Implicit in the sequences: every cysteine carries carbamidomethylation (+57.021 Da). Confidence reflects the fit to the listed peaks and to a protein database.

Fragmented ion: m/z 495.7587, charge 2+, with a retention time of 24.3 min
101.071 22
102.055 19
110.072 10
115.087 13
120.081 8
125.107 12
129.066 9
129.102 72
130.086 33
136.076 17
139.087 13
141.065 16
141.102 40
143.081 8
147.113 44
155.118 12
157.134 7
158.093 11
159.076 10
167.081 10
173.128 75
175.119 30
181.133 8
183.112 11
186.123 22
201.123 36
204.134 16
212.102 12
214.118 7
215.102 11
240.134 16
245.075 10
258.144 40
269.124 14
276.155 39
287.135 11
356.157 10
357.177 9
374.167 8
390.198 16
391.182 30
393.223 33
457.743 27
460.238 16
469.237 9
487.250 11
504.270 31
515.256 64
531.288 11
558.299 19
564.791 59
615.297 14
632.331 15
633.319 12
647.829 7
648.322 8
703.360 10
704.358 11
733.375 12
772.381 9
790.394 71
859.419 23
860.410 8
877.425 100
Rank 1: LSGTQLDEK
Conf.: confident, 99%
PTMs: none; Calculated monoisotopic mass: 989.5029 Da; Error: -0.1 ppm; Intensity explained: 58%; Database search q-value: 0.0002; Observed mass: 989.503 Da; Stretches of unproven order: none
Ions assigned:
Q immonium: 101.071
E immonium: 102.055
y1-H2O+: 129.102
y1-NH3+: 130.086
int(GT-H2O): 141.065
y1+: 147.113
int(GT): 159.076
a2+: 173.128
b2-H2O+: 183.112
b2+: 201.123
b3-H2O+: 240.134
int(DE): 245.075
b3+: 258.144
int(GTQ-H2O): 269.124
y2+: 276.155
int(GTQ): 287.135
int(QLD): 357.177
int(SGTQ): 374.167
y3+: 391.182
b5-H2O+: 469.237
b5+: 487.250
y4+: 504.270
y5-NH3+: 615.297
y5+: 632.331
y6+: 733.375
y7-H2O+: 772.381
y7+: 790.394
y8-H2O+: 859.419
y8+: 877.425

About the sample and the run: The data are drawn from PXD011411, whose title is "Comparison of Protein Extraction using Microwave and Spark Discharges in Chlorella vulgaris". Species sampled: Chlorella vulgaris. Sample details: material: whole cells; treatment: spark discharge; extract: pellet; time: directly processed. The protein sample was treated with trypsin for digestion. Spectra were recorded on Q Exactive using HCD fragmentation.